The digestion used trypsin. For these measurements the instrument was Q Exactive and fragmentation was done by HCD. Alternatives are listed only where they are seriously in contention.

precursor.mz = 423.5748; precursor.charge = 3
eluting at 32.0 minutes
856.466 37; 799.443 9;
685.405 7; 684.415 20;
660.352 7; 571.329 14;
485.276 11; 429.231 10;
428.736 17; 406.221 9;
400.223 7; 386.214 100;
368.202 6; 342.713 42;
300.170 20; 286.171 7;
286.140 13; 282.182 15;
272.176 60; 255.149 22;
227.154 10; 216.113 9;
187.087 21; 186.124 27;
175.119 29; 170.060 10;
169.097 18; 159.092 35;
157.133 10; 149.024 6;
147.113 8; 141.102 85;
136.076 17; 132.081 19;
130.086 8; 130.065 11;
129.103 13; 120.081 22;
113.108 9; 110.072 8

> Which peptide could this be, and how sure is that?
IWIGDLK(cam)PNR
ID confidence: 0.90
Close rivals: nothing close

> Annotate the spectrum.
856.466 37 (y7); 799.443 9 (y6);
685.405 7 (none); 684.415 20 (y5);
660.352 7 (none); 571.329 14 (y4);
485.276 11 (y8^2); 429.231 10 (none);
428.736 17 (y7^2); 406.221 9 (none);
400.223 7 (y6^2); 386.214 100 (y3);
368.202 6 (y3-18); 342.713 42 (y5^2);
300.170 20 (b2); 286.171 7 (y4^2);
286.140 13 (IGD internal); 282.182 15 (none);
272.176 60 (a2); 255.149 22 (none);
227.154 10 (none); 216.113 9 (none);
187.087 21 (none); 186.124 27 (none);
175.119 29 (y1); 170.060 10 (none);
169.097 18 (none); 159.092 35 (immonium W);
157.133 10 (none); 149.024 6 (none);
147.113 8 (none); 141.102 85 (none);
136.076 17 (none); 132.081 19 (none);
130.086 8 (none); 130.065 11 (none);
129.103 13 (none); 120.081 22 (none);
113.108 9 (none); 110.072 8 (none)

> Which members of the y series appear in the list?
y1, y3, y4, y5, y6, y7 and y8.

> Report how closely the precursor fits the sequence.
A theoretical m/z of 423.5752 puts the error at -0.9 ppm.